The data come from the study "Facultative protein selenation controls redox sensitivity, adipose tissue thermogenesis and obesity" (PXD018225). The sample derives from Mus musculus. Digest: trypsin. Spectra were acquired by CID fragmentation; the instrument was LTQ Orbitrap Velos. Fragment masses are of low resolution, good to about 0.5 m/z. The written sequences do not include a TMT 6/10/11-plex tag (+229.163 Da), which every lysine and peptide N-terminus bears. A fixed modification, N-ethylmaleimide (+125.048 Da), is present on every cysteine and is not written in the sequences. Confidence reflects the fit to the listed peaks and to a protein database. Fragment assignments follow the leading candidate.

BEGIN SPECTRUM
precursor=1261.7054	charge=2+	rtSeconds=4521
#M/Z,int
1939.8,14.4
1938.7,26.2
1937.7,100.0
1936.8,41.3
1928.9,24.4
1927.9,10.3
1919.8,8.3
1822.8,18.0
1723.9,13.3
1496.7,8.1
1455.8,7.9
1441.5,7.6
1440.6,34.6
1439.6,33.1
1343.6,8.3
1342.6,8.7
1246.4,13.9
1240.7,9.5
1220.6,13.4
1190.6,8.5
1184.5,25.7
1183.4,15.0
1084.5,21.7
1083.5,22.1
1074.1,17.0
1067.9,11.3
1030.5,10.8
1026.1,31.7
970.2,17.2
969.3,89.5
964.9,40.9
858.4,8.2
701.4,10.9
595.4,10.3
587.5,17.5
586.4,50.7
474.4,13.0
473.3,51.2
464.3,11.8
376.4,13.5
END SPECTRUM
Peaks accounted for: 969.3 -> b(14)++, 473.3 -> y(2), 586.4 -> y(3), 1936.8 -> b(14), 964.9 -> y(14)++, 1440.6 -> b(9) 13C, 1439.6 -> b(9), 1083.5 -> y(8), 587.5 -> y(3) 13C, 376.4 -> y(1), 474.4 -> y(2) 13C, 464.3 -> b(2), 701.4 -> y(4), 1030.5 -> y(15)++, 595.4 -> b(3), 1927.9 -> y(14), 1919.8 -> b(14)-NH3, 1496.7 -> b(10)
Call: FSMPGFKGEGPEVDIPK - 99%
Modifications: only the fixed ones | Molecular formula: C108[13C]12H187N22[15N]3O31S | Precursor error: +4.1 ppm | Bonds covered: 8 of 16 | Source protein: AHNAK nucleoprotein (Ahnak, E9Q616) | Precursor neutral mass: 2521.396 Da